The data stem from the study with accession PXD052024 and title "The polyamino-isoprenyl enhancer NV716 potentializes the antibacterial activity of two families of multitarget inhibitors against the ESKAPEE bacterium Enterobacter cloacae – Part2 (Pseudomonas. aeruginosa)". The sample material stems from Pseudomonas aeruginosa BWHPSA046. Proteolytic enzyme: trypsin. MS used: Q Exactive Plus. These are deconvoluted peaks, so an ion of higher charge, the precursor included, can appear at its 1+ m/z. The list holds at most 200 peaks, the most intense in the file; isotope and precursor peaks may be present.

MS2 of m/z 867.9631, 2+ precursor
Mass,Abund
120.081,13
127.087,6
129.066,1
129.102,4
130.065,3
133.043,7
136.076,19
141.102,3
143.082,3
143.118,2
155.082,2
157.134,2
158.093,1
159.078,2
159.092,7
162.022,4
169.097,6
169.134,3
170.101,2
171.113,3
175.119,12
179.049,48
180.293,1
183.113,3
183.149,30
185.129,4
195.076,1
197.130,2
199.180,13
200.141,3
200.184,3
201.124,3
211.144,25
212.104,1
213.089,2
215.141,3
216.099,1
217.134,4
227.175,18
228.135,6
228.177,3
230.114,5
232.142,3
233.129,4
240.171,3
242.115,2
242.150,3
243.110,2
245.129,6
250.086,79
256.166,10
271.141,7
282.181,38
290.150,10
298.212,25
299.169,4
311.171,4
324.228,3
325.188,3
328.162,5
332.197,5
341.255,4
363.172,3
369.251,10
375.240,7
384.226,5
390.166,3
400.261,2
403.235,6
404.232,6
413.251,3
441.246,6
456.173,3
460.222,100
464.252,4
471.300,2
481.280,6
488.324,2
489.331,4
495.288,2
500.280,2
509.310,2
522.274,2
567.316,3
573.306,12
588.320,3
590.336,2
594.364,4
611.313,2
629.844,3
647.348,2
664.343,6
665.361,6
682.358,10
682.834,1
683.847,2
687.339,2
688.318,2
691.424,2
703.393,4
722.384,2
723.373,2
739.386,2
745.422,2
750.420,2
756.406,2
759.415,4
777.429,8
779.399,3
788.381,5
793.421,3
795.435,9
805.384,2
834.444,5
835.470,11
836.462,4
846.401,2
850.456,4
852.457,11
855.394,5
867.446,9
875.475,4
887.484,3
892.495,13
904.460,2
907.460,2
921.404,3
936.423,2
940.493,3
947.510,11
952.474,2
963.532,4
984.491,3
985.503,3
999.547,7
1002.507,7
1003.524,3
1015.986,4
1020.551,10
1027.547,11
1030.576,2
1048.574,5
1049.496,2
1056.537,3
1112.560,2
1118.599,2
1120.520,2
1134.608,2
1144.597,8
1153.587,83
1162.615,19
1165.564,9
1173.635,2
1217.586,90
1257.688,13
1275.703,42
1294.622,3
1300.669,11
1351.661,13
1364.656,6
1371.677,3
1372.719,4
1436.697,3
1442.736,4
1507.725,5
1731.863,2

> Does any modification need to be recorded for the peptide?
Yes. To be listed: carbamidomethylation on C19.

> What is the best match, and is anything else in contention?
1. AAIGAGPGSLGPVNLPIAC(+57.02), 99%

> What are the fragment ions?
133.043,imm C(cam)
143.082,b_2
179.049,y_1
212.104,int GPG
242.115,int PGS
242.150,int AIG
250.086,y_2
256.166,b_3
282.181,int PIA
299.169,int IGAG
311.171,int PVN
324.228,int LPI
325.188,int NLP
363.172,y_3
384.226,b_5
413.251,a_6
441.246,b_6
460.222,y_4
573.306,y_5
664.343,b_9-H2O
682.358,b_9
777.429,b_10-H2O
795.435,b_10
834.444,b_11-H2O
852.457,b_11
940.493,y_9
1030.576,b_13-H2O
1048.574,b_13
1162.615,b_14
1257.688,b_15-H2O
1275.703,b_15